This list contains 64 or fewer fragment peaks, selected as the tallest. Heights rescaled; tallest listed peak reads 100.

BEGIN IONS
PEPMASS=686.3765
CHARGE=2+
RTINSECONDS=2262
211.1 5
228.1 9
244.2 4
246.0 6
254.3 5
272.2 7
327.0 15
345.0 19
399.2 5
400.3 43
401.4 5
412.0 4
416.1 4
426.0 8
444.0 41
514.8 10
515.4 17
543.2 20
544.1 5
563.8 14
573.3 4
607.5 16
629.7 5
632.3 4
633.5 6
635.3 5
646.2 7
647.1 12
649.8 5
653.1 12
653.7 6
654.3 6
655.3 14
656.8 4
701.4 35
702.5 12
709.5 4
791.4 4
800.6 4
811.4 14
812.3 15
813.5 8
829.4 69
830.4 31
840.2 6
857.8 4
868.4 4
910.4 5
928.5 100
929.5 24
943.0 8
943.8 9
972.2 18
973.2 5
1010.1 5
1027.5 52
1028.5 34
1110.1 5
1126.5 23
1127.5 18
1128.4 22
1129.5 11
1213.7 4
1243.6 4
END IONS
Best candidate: [Carbamidomethyl]-TSVVVQWDRPK
ID confidence: very likely
Alternatives: nothing close
Elemental formula: C61H98N18O18
Calculated mass: 1370.7306 Da
Matched intensity: 80%
Backbone bonds with an ion: 9 of 10
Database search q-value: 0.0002
From protein: Myomesin 2 (Myom2, Q14BI5)
Residues whose order the peaks leave open: P10-K11
Peak assignments: b2-H2O = 228.1, y2 = 244.2, b2 = 246.0, b3-H2O = 327.0, b3 = 345.0, y3 = 400.3, y3 iso1 = 401.4, a4 = 416.1, b4-H2O = 426.0, b4 = 444.0, y4 = 515.4, b5 = 543.2, b5 iso1 = 544.1, y9^2 = 563.8, y10^2 = 607.5, y5 = 701.4, y5 iso1 = 702.5, y6-H2O = 811.4, y6-NH3 = 812.3, y6-NH3 iso1 = 813.5, y6 = 829.4, y6 iso1 = 830.4, y7-H2O = 910.4, y7 = 928.5, y7 iso1 = 929.5, b8 = 972.2, b8 iso1 = 973.2, y8 = 1027.5, y8 iso1 = 1028.5, y9 = 1126.5, y9 iso1 = 1127.5, b9 = 1128.4, b9 iso1 = 1129.5, y10 = 1213.7

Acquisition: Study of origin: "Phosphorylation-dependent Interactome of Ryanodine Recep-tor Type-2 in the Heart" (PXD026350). Source species: Mus musculus. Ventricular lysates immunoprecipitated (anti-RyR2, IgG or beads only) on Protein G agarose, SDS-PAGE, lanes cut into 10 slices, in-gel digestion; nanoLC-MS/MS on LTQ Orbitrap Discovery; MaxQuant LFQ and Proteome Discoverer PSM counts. The sample: material: heart ventricle lysate. The sample was digested using trypsin. Precursors were fragmented using CID; instrument: LTQ Orbitrap Discovery. Fragment m/z values are accurate only to about 0.5.